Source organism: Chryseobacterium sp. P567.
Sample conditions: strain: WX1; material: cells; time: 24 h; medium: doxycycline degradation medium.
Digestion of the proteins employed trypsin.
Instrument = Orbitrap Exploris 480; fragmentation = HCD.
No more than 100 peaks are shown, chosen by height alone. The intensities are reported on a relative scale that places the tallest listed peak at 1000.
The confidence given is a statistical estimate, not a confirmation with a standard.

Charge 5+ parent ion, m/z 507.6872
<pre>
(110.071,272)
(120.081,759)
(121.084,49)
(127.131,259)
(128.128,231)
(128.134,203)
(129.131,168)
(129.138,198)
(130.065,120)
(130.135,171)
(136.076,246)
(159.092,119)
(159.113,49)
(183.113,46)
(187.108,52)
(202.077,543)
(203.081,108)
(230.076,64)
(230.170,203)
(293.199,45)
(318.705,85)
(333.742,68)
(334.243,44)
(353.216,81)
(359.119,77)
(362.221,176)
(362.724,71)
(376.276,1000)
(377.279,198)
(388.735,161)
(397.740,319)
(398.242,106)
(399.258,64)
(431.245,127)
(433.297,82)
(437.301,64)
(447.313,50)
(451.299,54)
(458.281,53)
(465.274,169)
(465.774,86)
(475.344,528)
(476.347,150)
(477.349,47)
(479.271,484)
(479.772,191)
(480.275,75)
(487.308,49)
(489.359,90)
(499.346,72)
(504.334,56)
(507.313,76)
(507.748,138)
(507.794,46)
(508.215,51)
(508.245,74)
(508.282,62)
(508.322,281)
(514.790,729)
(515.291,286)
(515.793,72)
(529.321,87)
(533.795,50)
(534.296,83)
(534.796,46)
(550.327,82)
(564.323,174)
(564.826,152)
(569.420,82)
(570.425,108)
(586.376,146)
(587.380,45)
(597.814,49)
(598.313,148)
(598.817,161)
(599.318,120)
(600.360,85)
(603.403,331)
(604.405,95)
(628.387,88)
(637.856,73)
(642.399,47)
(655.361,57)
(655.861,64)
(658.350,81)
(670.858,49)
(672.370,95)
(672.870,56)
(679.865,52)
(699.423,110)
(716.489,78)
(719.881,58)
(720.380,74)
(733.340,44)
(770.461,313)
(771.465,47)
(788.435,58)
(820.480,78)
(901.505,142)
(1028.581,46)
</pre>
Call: [+229.1629]-LGVHSAYAVFSVDNEIQVK[+229.1629] (almost certain, 99%)
Molecular formula: C110[13C]8H186N26[15N]2O33
Monoisotopic mass: 2533.3946 Da
Bond coverage: 12 of 18
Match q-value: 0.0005
Protein: 3-ketoacyl-ACP reductase (EU348_17085, A0A411DQZ3)
Measured neutral mass: 2533.400 Da
Order not shown by the fragments: L1-V3, S11-E15
Annotated peaks: immonium H = 110.071; immonium F = 120.081; immonium F isotope = 121.084; reporter = 127.131; reporter = 128.128; reporter = 128.134; reporter = 129.131; reporter = 129.138; reporter = 130.135; immonium Y = 136.076; internal SV-CO = 159.113; internal SV = 187.108; internal DN = 230.076; tag ion = 230.170; b4++ = 318.705; b5-H2O++ = 353.216; internal DNE = 359.119; b5++ = 362.221; b5++ isotope = 362.724; y1 = 376.276; y1 isotope = 377.279; b6-H2O++ = 388.735; b6++ = 397.740; b6++ isotope = 398.242; y2 = 475.344; y2 isotope = 476.347; y2 2nd isotope = 477.349; b7++ = 479.271; b7++ isotope = 479.772; b7++ 2nd isotope = 480.275; b3 = 499.346; b8++ = 514.790; b8++ isotope = 515.291; b8++ 2nd isotope = 515.793; b9++ = 564.323; b9++ isotope = 564.826; y3-NH3 = 586.376; y3-NH3 isotope = 587.380; y3 = 603.403; y3 isotope = 604.405; b10++ = 637.856; b11-H2O++ = 672.370; b11-H2O++ isotope = 672.870; y4 = 716.489; b8 = 1028.581